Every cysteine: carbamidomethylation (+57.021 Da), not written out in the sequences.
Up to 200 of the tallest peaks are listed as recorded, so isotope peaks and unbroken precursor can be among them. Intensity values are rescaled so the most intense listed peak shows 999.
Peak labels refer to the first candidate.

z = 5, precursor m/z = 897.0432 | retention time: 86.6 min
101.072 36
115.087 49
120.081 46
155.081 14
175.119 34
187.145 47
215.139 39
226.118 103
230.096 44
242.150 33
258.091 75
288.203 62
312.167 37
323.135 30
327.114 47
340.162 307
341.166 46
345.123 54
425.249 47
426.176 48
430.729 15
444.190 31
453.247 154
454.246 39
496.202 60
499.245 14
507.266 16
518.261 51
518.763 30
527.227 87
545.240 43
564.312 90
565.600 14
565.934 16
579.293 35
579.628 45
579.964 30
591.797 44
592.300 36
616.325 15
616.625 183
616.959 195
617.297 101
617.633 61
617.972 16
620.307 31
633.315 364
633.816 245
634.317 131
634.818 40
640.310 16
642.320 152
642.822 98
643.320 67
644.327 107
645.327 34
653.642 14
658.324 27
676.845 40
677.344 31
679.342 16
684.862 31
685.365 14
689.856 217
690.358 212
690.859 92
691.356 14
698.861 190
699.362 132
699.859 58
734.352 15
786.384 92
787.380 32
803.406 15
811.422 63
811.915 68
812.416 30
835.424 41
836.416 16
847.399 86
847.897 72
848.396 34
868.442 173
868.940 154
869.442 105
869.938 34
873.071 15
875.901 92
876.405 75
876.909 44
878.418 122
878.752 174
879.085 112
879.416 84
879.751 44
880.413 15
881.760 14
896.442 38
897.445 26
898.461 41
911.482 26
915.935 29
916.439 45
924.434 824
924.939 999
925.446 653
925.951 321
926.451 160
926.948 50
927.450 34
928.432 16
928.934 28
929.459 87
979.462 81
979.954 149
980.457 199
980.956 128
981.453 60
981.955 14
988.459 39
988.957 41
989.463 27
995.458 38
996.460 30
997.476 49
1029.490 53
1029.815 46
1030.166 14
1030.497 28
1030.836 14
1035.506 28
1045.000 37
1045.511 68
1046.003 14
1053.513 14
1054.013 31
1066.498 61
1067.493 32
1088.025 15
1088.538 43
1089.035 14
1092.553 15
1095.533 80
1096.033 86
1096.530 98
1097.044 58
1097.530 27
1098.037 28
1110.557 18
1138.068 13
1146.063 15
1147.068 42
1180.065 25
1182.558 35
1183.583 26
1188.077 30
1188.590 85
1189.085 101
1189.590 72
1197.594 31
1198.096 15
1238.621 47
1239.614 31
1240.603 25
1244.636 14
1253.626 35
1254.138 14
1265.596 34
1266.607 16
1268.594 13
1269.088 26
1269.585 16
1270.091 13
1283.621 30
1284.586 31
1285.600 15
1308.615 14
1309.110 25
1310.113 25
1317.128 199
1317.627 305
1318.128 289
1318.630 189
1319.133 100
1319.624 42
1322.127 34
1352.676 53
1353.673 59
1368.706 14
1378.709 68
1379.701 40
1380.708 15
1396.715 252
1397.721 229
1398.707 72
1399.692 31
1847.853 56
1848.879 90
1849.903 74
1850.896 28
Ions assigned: 101.072 immonium Q, 120.081 immonium F, 155.081 int. PG, 175.119 y1, 187.145 int. TI-CO, 215.139 int. TI, 226.118 int. PQ, 230.096 int. PC-CO, 242.150 int. LQ, 258.091 int. PC, 288.203 y2, 327.114 int. PCS-H2O, 340.162 int. PQN, 341.166 int. PQN M+1, 345.123 int. PCS, 444.190 int. PCSV, 453.247 int. IPQN, 454.246 int. IPQN M+1, 496.202 int. PGPED, 507.266 b5, 518.261 b9^2+, 518.763 b9^2+ M+1, 545.240 int. PCSVT, 564.312 y4, 579.293 b15^3+, 579.628 b15^3+ M+1, 579.964 b15^3+ M+2, 591.797 b10^2+, 592.300 b10^2+ M+1, 616.625 y17^3+, 616.959 y17^3+ M+1, 617.297 y17^3+ M+2, 617.633 y17^3+ M+3, 633.315 b11-H2O^2+, 633.816 b11-H2O^2+ M+1, 634.317 b11-H2O^2+ M+2, 634.818 b11-H2O^2+ M+3, 640.310 int. PFFFT, 642.320 b11^2+, 642.822 b11^2+ M+1, 643.320 b11^2+ M+2, 644.327 b6, 645.327 b6 M+1, 658.324 int. PCSVTL, 676.845 y12^2+, 677.344 y12^2+ M+1, 679.342 y5, 689.856 b12-H2O^2+, 690.358 b12-H2O^2+ M+1, 690.859 b12-H2O^2+ M+2, 691.356 b12-H2O^2+ M+3, 698.861 b12^2+, 699.362 b12^2+ M+1, 699.859 b12^2+ M+2, 734.352 y13^2+, 811.422 b14^2+, 835.424 y7, 847.399 y15^2+, 847.897 y15^2+ M+1, 848.396 y15^2+ M+2, 868.442 b15^2+, 868.940 b15^2+ M+1, 869.442 b15^2+ M+2, 869.938 b15^2+ M+3, 875.901 y16^2+, 876.405 y16^2+ M+1, 876.909 y16^2+ M+2, 878.418 y24^3+, 878.752 y24^3+ M+1, 879.085 y24^3+ M+2, 879.416 y24^3+ M+3, 915.935 y17-NH3^2+, 916.439 y17-NH3^2+ M+1, 924.434 y17^2+, 924.939 y17^2+ M+1, 925.446 y17^2+ M+2, 925.951 y17^2+ M+3, 979.462 y18-H2O^2+, 979.954 y18-NH3^2+, 980.457 y18-NH3^2+ M+1, 980.956 y18-NH3^2+ M+2, 981.453 y18-NH3^2+ M+3, 988.459 y18^2+, 988.957 y18^2+ M+1, 989.463 y18^2+ M+2, 995.458 y8, 996.460 y8 M+1, 1035.506 b9, 1045.000 y19^2+, 1045.511 y19^2+ M+1, 1046.003 y19^2+ M+2, 1053.513 b18^2+, 1054.013 b18^2+ M+1, 1066.498 y9, 1067.493 y9 M+1, 1088.025 b19-H2O^2+, 1088.538 b19-NH3^2+, 1089.035 b19-NH3^2+ M+1, 1095.533 y20^2+, 1096.033 y20^2+ M+1, 1096.530 y20^2+ M+2, 1138.068 b20-NH3^2+, 1180.065 y22-NH3^2+, 1188.077 b21-H2O^2+, 1188.590 y22^2+, 1189.085 y22^2+ M+1, 1189.590 y22^2+ M+2, 1244.636 b22-H2O^2+, 1253.626 b22^2+, 1254.138 b22^2+ M+1, 1268.594 y23^2+, 1269.088 y23^2+ M+1, 1269.585 y23^2+ M+2, 1270.091 y23^2+ M+3, 1283.621 b11, 1308.615 y24-NH3^2+, 1309.110 y24-NH3^2+ M+1, 1317.128 y24^2+, 1317.627 y24^2+ M+1, 1318.128 y24^2+ M+2, 1318.630 y24^2+ M+3, 1352.676 y12, 1353.673 y12 M+1, 1378.709 b12-H2O, 1379.701 b12-H2O M+1, 1380.708 b12-H2O M+2, 1396.715 b12, 1397.721 b12 M+1, 1847.853 y17
What it could be:
1. LGQHAHPFFFTIPQNLPCSVTLQPGPEDTGKACGVDFEIR, confident, 99%
Chemical formula: C201H302N54O59S2
Protein: Beta-arrestin-2 (ARRB2, P32121)
Position in protein: 109-148
Precursor neutral mass: 4480.180 Da

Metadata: Source organism: Homo sapiens. Sample conditions: extract: whole proteome; method: triplex SILAC (light/medium/heavy), basic reversed-phase fractionation, Q Exactive; silac mix: light DMSO, medium lenalidomide 1 uM, heavy lenalidomide 10 uM; fraction: 06. Digest: trypsin. How were the ions fragmented? By HCD.